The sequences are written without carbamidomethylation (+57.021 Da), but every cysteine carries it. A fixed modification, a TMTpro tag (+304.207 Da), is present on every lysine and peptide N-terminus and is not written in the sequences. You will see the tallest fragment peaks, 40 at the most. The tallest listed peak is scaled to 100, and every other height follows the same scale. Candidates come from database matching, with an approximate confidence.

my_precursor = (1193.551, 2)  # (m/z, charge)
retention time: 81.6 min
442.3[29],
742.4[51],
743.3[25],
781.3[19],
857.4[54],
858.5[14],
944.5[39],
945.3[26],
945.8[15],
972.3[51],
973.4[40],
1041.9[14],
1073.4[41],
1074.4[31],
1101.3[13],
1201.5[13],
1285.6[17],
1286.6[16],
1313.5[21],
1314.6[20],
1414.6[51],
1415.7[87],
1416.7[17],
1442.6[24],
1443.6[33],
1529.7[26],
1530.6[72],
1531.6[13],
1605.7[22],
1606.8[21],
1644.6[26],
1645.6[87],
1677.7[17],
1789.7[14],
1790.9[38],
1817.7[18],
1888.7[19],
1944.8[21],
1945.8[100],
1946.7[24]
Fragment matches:
b1 442.3
b5 742.4
b5 13C 743.3
y6 781.3
b6 857.4
b6 13C 858.5
y7 944.5
y7 13C 945.3
b7 972.3
b7 13C 973.4
y8 1073.4
y8 13C 1074.4
b8 1101.3
y10 1285.6
y10 13C 1286.6
b10 1313.5
b10 13C 1314.6
y11 1414.6
b11 1442.6
y12 1529.7
b12 1605.7
b12 13C 1606.8
y13 1644.6
b14 1789.7
y17 1944.8
Matches:
1. HGAGDDDEVIEYAICDFR [0.99]
Chemical formula: C96[13C]7H153N25[15N]2O36S
Share of listed intensity explained: 55%
Bond coverage: 9 of 17
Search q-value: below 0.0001
Source protein: TraB protein (KY5_2571, A0A291Q7A6)
Location: 451-468
Taxon: Streptomyces formicae
Observed mass: 2385.087 Da

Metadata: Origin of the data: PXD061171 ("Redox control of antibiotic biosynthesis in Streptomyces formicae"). Sample from Streptomyces formicae. Recorded for this sample: material: whole-cell biomass; medium: SFM agar; time: 5 days growth. Digestion: trypsin. These are CID spectra acquired on Orbitrap Eclipse. The fragment scans are low resolution (about ±0.5 m/z).